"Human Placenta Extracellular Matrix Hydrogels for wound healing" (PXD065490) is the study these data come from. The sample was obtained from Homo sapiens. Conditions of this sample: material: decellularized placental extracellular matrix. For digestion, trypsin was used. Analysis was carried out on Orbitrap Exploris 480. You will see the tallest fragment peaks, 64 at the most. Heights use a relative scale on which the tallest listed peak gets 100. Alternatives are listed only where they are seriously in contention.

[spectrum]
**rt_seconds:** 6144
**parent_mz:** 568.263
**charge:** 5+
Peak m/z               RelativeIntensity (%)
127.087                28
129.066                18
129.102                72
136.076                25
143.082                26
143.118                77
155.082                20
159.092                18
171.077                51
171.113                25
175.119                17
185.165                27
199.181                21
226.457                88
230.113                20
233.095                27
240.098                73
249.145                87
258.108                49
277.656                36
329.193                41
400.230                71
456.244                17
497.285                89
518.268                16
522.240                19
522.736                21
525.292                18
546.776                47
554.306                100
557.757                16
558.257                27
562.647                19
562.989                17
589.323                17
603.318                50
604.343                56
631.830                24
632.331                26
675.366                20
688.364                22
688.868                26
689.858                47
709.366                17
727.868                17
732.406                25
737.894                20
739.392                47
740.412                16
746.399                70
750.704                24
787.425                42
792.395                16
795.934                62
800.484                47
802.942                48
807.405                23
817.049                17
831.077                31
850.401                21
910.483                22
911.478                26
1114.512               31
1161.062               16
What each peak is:
175.119 → y1
800.484 → y7
727.868 → y12^2
792.395 → y13^2
709.366 → y17^3
817.049 → y19^3
233.095 → a2
136.076 → immonium Y
159.092 → immonium W
Suggested sequence: MEQC[Carbamidomethyl]YLKWDEDEC[Carbamidomethyl]IHPVPGKFR
Confidence: 90%
Modified residues: carbamidomethylation on C4 and carbamidomethylation on C13 | Monoisotopic mass: 2836.2771 Da | Share of listed intensity explained: 9% | From protein: Fibrillin-2 (FBN2, P35556) | Neutral mass: 2836.279 Da